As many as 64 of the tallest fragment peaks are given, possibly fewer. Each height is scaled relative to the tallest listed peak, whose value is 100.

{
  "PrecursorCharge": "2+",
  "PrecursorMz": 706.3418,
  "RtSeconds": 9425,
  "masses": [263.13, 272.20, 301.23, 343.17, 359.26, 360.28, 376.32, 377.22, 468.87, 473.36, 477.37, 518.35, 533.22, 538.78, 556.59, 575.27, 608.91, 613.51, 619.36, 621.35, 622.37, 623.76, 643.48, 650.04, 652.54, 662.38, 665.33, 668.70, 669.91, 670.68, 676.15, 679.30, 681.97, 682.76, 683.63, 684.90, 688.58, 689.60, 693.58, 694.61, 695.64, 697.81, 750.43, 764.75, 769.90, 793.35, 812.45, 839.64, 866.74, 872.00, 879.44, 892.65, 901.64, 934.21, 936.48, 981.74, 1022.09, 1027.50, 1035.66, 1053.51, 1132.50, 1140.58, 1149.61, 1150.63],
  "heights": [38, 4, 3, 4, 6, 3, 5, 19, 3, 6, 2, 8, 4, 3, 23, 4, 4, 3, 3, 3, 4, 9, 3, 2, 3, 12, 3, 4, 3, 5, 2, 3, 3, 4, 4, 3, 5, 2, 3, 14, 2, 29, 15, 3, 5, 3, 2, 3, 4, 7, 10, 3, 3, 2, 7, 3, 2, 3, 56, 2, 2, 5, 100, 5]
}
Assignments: y2 +PF (263.13) | y3 +N (377.22) | y5 +GV (533.22) | y6 +E (662.38) | y7 +M (793.35) | y9 +PY (1053.51) | b3 +(+229.16)-EPY (619.36) | b4 +M (750.43) | b5 +E (879.44) | b6 +G (936.48) | b7 +V (1035.66) | b8 +N (1149.61) | b8-NH3 (1132.50) | b8 M+1 (1150.63)
Peptide: (+229.16)-EPYMEGVNPF
Match probability: 0.99
Modified residues: a TMT 6/10/11-plex tag on the N-terminus
Elemental formula: C62[13C]4H95N12[15N]O19S
Calculated monoisotopic mass: 1410.6692 Da
Precursor error: -0.1 ppm
Share of listed intensity explained: 53%
Cleavages seen: 7 of 9
Taxon: Homo sapiens
Residues whose order the peaks leave open: P2-Y3, P9-F10

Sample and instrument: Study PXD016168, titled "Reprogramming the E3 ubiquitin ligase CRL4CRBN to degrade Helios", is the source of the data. This one is from Homo sapiens. Experimental condition: run type: fraction series; strain: Jurkat; material: cells; health: T-cell acute lymphoblastic leukemia cell line; time: 4 hours; tmt channels: vehicle (DMSO) x3, ALV1 1 µM, ALV2 1 µM; fraction: 15. Digestion enzyme: trypsin. Instrument: Orbitrap Fusion Lumos, CID. The fragment scans are low resolution (about ±0.5 m/z).